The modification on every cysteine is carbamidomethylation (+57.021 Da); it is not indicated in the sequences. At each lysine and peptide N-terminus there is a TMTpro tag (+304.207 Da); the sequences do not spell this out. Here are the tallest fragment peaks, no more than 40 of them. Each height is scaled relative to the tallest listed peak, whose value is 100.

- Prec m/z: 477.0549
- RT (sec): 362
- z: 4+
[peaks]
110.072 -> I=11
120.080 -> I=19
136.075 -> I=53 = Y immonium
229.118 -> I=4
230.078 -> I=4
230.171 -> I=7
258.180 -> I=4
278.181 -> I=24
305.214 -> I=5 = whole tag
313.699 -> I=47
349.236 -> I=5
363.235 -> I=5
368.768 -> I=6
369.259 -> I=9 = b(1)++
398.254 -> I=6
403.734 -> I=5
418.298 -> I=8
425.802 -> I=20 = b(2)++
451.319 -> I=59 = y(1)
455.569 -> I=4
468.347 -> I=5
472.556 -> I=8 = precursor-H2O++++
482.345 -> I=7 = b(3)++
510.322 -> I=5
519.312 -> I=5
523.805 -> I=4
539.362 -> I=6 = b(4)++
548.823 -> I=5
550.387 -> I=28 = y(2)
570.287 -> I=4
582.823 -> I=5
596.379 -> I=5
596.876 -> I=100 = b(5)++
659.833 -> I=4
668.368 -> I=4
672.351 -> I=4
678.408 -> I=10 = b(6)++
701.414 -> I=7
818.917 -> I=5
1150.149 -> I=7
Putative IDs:
1) KLINDYVK, firm
Modifications: only the fixed ones | Error: -0.6 ppm | Bonds covered: 7 of 7 | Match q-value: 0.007 | Precursor neutral mass: 1904.190 Da | Residues the ladder does not order: none

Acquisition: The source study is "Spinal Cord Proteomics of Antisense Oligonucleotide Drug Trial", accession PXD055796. The sample was prepared from Homo sapiens. Conditions of this sample: run type: fraction series; material: spinal cord tissue; extract: high-pH reversed-phase peptide fraction; fraction: 28. Cleavage enzyme: trypsin. Acquisition: HCD on Orbitrap Astral.